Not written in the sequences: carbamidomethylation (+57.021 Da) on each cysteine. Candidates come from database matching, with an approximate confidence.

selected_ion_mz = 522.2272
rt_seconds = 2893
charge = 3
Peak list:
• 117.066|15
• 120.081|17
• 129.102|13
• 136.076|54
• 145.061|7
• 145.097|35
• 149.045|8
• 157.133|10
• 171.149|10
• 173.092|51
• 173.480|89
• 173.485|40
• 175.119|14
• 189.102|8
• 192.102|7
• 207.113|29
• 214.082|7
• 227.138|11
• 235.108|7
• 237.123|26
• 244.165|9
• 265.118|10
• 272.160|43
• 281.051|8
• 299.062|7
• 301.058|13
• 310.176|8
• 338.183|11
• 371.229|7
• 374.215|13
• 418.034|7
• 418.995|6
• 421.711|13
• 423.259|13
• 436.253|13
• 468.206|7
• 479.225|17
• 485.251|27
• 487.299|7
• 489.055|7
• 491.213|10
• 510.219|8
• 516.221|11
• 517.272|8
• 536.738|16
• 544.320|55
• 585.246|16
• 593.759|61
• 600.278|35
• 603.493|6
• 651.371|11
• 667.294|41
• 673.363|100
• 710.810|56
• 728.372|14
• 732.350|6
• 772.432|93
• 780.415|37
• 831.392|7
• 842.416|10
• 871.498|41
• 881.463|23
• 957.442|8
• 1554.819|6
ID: GSSFNDDNKDFYR
Confidence: 99%
Mods: none
Monoisotopic mass: 1563.6590 Da
Share of listed intensity explained: 33%
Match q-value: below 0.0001
Source protein: peptidylprolyl isomerase (CHLRE_12g534700v5, A0A2K3D521)
Species: Chlamydomonas reinhardtii
Matched peaks:
y9^2+: 593.759
y11^2+: 710.810
immonium Y: 136.076
y10^2+: 667.294
y4: 600.278
y3: 485.251
immonium F: 120.081
y7^2+: 479.225
y8^2+: 536.738
y9-NH3^2+: 585.246
a2: 117.066
y1: 175.119
y5: 728.372
y6^2+: 421.711
y2: 338.183
parent-H2O^3+: 516.221
y6: 842.416
y7: 957.442
b2: 145.061
b3-H2O: 214.082

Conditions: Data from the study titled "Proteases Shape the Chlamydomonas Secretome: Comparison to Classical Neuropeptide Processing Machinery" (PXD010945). The sample was taken from Chlamydomonas reinhardtii. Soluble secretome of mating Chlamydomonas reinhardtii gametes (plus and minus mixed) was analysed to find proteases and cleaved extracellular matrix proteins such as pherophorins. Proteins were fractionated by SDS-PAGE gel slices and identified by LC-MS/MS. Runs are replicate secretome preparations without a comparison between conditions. Recorded for this sample: material: soluble secretome of mating gametes; extract: SDS-PAGE gel slice, tryptic digest. Enzyme used for proteolysis: trypsin. Peptides were fragmented with HCD and the spectra were recorded on Orbitrap Fusion.